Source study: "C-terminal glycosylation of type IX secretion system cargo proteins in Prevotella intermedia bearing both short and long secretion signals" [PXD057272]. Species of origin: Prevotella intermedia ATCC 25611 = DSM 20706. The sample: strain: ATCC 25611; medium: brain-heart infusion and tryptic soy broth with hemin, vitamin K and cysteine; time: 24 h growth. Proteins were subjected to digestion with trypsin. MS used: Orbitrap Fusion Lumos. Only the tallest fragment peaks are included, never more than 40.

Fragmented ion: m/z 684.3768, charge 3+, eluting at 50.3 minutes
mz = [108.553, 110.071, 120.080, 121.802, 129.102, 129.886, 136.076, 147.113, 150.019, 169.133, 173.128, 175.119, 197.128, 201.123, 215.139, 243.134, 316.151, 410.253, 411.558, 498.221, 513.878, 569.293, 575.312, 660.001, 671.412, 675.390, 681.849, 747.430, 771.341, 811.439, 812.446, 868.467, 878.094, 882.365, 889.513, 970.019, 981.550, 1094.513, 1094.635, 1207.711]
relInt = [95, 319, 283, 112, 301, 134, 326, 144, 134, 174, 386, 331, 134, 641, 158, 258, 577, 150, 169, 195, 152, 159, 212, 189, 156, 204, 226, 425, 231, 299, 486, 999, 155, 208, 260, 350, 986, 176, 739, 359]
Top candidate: ISDLESAQIIIGHVTEGLR, confident, 99%
Modified residues: none; Elemental formula: C89H151N25O30; Matched intensity: 56%; Cleavages seen: 10 of 18; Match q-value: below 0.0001; Neutral mass: 2050.109 Da; Stretches of unproven order: I1-S2, L4-E5, S6-Q8, H13-V14, T15-L18
Labelled peaks: 175.119 y1+ +R, 575.312 y5+, 811.439 y7+ +HV, 868.467 y8+ +G, 981.550 y9+ +I, 1094.635 y10+ +I, 1207.711 y11+ +I, 747.430 y14++ +SAQ, 201.123 b2+ +IS, 316.151 b3+ +D, 173.128 a2+, 215.139 internal LE-CO, 243.134 internal LE, 110.071 Imm-H